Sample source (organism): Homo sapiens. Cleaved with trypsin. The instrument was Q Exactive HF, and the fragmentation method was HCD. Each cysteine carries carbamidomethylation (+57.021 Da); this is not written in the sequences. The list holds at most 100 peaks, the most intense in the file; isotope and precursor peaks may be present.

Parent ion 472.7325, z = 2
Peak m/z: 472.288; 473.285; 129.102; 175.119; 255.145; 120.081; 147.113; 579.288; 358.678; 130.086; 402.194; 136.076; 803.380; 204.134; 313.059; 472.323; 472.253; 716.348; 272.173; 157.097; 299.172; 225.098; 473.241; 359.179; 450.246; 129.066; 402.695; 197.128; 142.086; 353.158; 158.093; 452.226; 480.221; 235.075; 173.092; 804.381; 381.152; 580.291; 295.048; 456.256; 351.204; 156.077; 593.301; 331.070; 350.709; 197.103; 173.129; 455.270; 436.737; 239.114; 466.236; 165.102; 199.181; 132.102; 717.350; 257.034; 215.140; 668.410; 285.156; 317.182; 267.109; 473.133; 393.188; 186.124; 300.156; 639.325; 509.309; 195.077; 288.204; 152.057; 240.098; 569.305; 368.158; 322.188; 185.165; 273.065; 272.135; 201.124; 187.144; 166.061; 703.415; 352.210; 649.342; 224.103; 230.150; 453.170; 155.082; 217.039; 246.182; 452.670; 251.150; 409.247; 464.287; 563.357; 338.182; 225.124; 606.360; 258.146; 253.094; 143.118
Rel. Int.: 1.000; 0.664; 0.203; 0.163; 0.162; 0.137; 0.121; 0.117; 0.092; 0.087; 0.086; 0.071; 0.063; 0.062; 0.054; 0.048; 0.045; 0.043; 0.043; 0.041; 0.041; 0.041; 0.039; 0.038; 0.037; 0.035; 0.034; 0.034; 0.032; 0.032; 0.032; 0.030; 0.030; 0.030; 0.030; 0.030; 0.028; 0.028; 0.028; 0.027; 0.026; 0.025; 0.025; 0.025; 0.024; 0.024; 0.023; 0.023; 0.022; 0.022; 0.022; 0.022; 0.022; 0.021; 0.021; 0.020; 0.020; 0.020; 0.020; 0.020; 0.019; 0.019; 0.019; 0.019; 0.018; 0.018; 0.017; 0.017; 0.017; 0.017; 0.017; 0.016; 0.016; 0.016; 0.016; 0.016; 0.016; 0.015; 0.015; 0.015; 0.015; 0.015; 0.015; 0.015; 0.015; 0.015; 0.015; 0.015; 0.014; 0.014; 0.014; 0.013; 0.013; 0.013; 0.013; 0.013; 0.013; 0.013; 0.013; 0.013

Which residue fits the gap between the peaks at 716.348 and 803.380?
Here the gap is 87.032, a match for serine (S) with its residue mass of 87.032.

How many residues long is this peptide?
7 residues.

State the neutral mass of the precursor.
Applying (m/z − 1.00728) × 2 yields 943.450 Da.

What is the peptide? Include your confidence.
[Acetyl]-VSHEQFR
Confidence in the match: probable

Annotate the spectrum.
175.12 → y1
120.08 → imm. F
579.29 → y4
358.68 → y5++
402.19 → y6++
803.38 → y6
716.35 → y5
359.18 → y5++ isotope
450.25 → y3
402.70 → y6++ isotope
142.09 → b1
158.09 → y1-NH3
804.38 → y6 isotope
580.29 → y4 isotope
717.35 → y5 isotope
393.19 → y6-H2O++
322.19 → y2
201.12 → a2
338.18 → a3

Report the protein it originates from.
Serine/threonine-protein kinase PAK 4 (PAK4, O96013), residues 299 to 305; it is shared, with other genes numbering 1.

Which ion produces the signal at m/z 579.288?
The ion observed at m/z 579.288 is y4. It represents the last 4 residues (EQFR), charge 1+.

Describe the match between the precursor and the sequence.
Using the theoretical m/z of 472.7329, one obtains an error of -0.8 ppm.

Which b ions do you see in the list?
b1.